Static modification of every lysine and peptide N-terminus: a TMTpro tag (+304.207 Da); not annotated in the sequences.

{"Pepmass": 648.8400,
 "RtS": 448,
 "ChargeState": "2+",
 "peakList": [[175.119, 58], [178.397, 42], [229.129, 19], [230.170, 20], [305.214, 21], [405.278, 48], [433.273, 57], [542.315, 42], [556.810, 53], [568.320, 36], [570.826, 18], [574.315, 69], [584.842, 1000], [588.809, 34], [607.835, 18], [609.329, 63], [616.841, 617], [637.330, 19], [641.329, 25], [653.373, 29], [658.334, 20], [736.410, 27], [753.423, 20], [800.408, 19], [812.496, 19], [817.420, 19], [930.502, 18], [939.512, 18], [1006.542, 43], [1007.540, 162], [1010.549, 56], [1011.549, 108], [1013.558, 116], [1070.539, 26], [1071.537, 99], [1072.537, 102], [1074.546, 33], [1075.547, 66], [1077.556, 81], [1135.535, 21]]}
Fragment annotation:
175.119: y1
305.214: whole tag
405.278: a1
433.273: b1
609.329: a3
616.841: p-64^2+
637.330: b3
653.373: y6-64
800.408: y7-64
817.420: b5-64
930.502: b6-64
Shortlist:
  QM[Oxidation]GPM[Oxidation]IQR	90%
Modified residues: oxidation on M2 and oxidation on M5
Molecular formula: C47[13C]7H94N14[15N]2O16S2
Theoretical neutral mass: 1295.6651 Da
Backbone bonds with an ion: 3 of 7
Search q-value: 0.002
Species: Saccharomyces cerevisiae
Order taken from the database: M2-G3, P4-Q7

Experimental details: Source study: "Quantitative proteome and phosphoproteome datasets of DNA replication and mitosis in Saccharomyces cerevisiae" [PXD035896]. Organism(s): Saccharomyces cerevisiae. Cells harvested by centrifugation, rinsed with 20% TCA, digested, TMT-labelled and multiplexed; proteome and phosphopeptide-enriched fractions analysed on Orbitrap Fusion Lumos and Orbitrap Eclipse. Experimental condition: strain: W303; material: cells; genotype: wild type; medium: YEPD (yeast extract, peptone, glucose); method: TMT isobaric labelling. Digestion was done with trypsin. How were the ions fragmented? By HCD.